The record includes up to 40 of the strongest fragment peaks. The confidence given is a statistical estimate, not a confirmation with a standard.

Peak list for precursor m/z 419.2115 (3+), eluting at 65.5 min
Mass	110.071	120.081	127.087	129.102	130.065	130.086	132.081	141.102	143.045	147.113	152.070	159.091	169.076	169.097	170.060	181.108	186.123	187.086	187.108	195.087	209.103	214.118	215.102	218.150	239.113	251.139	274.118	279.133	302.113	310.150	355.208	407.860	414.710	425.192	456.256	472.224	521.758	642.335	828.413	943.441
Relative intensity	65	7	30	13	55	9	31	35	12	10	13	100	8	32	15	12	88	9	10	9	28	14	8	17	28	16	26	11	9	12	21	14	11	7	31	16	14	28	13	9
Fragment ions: 147.113 is y1, 218.150 is y2, 355.208 is y3, 456.256 is y4, 642.335 is y5, 828.413 is y6, 414.710 is y6^2, 943.441 is y7, 472.224 is y7^2, 521.758 is y8^2, 214.118 is b2, 129.102 is y1-H2O, 130.086 is y1-NH3, 186.123 is a2, 181.108 is HA-CO internal, 187.108 is VD-CO internal, 209.103 is HA internal, 215.102 is VD internal, 239.113 is TH internal, 274.118 is DW-CO internal, 302.113 is DW internal, 310.150 is THA internal, 425.192 is WTH internal, 110.071 is immonium H, 159.091 is immonium W
Sequence: NVVDWWTHAK
Reliability: almost certain
Modified residues: none | Chemical formula: C59H82N16O15 | Theoretical neutral mass: 1254.6146 Da | Precursor error: -1.5 ppm | Intensity explained: 67% | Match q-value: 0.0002 | Organism: Brugia malayi | Observed mass: 1254.613 Da | Stretches of unproven order: N1-V2

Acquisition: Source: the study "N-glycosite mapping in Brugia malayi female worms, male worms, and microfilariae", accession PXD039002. Taxonomy: Brugia malayi. Sample conditions: material: microfilariae; time: microfilariae; treatment: PNGase F deglycosylation in 18O water; extract: total tryptic peptides (no enrichment). Proteolytic enzyme: trypsin. Instrument: Q Exactive (fragmentation by HCD).